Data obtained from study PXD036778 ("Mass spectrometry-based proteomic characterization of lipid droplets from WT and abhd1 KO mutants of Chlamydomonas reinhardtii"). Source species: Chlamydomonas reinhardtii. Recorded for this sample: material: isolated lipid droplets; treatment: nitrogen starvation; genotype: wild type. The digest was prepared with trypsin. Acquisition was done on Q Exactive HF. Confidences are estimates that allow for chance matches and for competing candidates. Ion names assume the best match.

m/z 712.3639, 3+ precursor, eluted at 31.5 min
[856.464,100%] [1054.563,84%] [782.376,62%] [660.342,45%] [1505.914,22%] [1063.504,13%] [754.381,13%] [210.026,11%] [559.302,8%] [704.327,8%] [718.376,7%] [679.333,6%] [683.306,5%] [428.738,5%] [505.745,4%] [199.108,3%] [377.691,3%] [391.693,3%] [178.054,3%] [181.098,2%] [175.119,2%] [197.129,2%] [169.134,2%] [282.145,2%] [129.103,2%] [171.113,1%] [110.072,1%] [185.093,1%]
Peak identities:
m/z 110.07: imm. H
m/z 169.13: internal VP-CO
m/z 171.11: internal PT-CO
m/z 175.12: y1
m/z 181.10: internal PT-H2O
m/z 197.13: internal VP
m/z 199.11: internal PT
m/z 391.69: b8(2+)
m/z 428.74: y10(2+)
m/z 559.30: y7
m/z 660.34: y8
m/z 683.31: b7
m/z 718.38: y16-NH3(2+)
m/z 754.38: a8
m/z 782.38: b8
m/z 856.46: y10
m/z 1054.56: y12
m/z 1063.50: b11-H2O
Proposed peptide: GRHM[Oxidation]AGGVPTTPTPVTGGAAGAR
Conf.: probable, 90%
Modified residues: oxidation on M4
Elemental formula: C88H147N31O29S
Calculated monoisotopic mass: 2134.0702 Da
Precursor mass error: -0.1 ppm
Matched intensity: 86%
Bonds covered: 7 of 22
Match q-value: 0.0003
From protein: Uncharacterized protein (CHLRE_05g242858v5, A0A2K3DSE3)
Protein positions: 123-145
Residues whose order the peaks leave open: G1-G7, P9-T11, P12-T13, P14-V15, G17-A22